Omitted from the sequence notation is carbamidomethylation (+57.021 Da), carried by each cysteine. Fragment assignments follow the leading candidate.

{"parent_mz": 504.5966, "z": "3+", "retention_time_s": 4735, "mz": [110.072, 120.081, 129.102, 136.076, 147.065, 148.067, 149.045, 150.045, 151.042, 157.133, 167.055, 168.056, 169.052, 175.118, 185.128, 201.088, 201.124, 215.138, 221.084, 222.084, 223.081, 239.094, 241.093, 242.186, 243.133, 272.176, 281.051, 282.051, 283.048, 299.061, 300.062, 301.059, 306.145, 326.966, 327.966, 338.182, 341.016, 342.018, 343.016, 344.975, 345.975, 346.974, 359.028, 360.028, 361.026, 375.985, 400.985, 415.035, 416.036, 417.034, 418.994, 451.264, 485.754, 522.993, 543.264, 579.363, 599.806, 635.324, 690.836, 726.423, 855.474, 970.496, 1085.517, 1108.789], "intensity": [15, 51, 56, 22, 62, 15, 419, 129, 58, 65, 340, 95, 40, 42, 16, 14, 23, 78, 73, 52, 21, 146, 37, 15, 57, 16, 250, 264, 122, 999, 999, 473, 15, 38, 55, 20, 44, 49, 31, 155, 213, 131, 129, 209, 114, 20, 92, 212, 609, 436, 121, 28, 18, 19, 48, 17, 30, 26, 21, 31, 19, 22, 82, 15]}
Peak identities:
- F immonium, 120.081
- Y immonium, 136.076
- y1, 175.118
- a2, 215.138
- b2, 243.133
- y2, 338.182
- y3, 451.264
- y7++, 485.754
- y8++, 543.264
- y4, 579.363
- y9++, 599.806
- y10++, 635.324
- y11-H2O++, 690.836
- y5, 726.423
- y6, 855.474
- y7, 970.496
- y8, 1085.517
Likeliest peptide: LEAIDDEFKLYR - 90%
Mods: none
Monoisotopic mass: 1510.7668 Da
Precursor mass error: +0.8 ppm
Explained intensity: 8%
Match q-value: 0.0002
Precursor neutral mass: 1510.768 Da
Residues whose order the peaks leave open: L1-E2

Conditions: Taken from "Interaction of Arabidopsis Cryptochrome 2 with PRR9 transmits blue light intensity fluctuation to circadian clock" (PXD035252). The sample was taken from Arabidopsis thaliana. The study asks how blue light intensity reaches the Arabidopsis circadian clock, showing that CRY2 binds the clock protein PRR9 and limits its phosphorylation. Immunoprecipitation-mass spectrometry of PRR9-GFP from blue-light-exposed transgenic seedlings, in biological replicates, was used to map in vivo PRR9 phosphorylation sites. Sample details: genotype: PRR9:PRR9-GFP transgenic; material: seedlings; treatment: blue light 40 µmol m-2 s-1; time: 5 h blue light from ZT0 (ZT5); medium: MS medium with 3% sucrose; extract: GFP-Trap immunoprecipitation of PRR9-GFP, on-bead trypsin digest. The proteins underwent trypsin digestion. Instrument: Orbitrap Fusion Lumos; fragmentation: HCD.